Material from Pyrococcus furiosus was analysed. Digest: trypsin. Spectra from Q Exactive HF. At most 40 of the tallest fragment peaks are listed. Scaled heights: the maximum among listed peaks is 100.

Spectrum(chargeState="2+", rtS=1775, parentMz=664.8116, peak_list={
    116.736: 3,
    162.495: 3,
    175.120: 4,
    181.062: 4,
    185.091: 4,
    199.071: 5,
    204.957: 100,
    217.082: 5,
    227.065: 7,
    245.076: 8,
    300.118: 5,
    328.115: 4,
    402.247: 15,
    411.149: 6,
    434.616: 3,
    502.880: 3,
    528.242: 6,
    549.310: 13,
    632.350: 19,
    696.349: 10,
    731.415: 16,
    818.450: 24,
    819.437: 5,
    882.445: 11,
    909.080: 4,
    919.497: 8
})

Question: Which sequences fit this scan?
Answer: EDTTSVM[Oxidation]FGGIR
Certainty: near certain, 99%

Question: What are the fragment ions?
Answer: y1 at 175.120 | a2 at 217.082 | b2-H2O at 227.065 | b2 at 245.076 | b3-H2O at 328.115 | y4 at 402.247 | y5 at 549.310 | y6-CH4SO at 632.350 | y6 at 696.349 | y7-CH4SO at 731.415 | y8-CH4SO at 818.450 | y8 at 882.445 | y9-CH4SO at 919.497

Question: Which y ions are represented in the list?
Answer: y1, y4, y5, y6 and y8.